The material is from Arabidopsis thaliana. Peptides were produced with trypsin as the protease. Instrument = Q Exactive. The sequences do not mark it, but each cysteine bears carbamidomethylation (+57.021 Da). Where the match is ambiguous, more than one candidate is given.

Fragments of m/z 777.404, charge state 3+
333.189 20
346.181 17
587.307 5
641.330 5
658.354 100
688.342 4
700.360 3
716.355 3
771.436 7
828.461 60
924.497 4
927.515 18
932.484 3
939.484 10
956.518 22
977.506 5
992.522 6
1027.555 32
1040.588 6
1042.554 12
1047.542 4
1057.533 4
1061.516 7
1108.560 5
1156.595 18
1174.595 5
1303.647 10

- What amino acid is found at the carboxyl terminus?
  R = arginine.

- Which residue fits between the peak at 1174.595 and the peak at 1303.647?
  A difference of 129.052 is observed; it matches glutamate (E), residue mass 129.043.

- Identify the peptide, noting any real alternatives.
  M(ox)VVSELKEELEAQGLPIDGTR
How sure: firm

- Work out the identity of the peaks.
  y3 333.189
b3 346.181
y6-NH3 641.330
y6 658.354
y7 771.436
y8 828.461
b8 932.484
y9-NH3 939.484
y9 956.518
y10 1027.555
y19^2 1042.554
b9 1061.516
y11 1156.595
b10 1174.595
b11 1303.647

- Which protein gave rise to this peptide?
  T6K12.12 protein (T6K12.12, Q9M8Y2), residues 540 to 560; it is shared, with other genes numbering 3.

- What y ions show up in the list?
  y3, y6, y7, y8, y9, y10, y11 and y19.

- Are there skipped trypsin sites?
  The enzyme failed to cut after K7, giving a count of 1.

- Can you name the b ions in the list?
  b3, b8, b9, b10 and b11.